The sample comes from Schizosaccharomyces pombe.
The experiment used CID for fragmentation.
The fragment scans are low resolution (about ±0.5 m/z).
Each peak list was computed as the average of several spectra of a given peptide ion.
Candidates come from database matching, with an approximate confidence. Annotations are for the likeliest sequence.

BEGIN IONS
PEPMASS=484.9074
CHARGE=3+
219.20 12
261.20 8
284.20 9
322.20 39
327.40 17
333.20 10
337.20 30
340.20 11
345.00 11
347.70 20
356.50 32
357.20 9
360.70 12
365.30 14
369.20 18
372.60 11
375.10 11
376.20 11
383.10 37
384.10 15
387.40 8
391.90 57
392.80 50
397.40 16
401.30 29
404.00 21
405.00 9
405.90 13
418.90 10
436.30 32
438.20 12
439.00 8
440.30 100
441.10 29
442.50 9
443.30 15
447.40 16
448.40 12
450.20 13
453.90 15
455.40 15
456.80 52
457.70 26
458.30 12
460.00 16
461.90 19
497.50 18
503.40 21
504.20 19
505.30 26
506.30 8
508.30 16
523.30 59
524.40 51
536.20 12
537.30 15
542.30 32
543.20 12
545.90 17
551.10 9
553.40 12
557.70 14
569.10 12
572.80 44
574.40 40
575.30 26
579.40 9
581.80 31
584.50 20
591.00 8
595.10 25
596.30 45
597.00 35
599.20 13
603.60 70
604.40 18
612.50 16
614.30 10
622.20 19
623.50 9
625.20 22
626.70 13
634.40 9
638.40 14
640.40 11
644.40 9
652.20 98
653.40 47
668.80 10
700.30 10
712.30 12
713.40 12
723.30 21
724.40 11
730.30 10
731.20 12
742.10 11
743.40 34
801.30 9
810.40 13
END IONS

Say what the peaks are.
322.20 y2, 436.30 y3, 523.30 y4, 652.20 y5, 723.30 y6, 810.40 y7, 405.90 y7^2, 591.00 y11^2, 443.30 b5, 542.30 b6, 730.30 b8, 401.30 b9^2, 634.40 y12^2 or y5-H2O, 543.20 b6+i, 724.40 y6+i

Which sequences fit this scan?
QGSGIVTSAESNFR
Est. probability: 0.99
Other candidates: none close

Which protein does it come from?
Putative phosphoserine aminotransferase (SPAC1F12.07, Q10349), residues 48 to 61.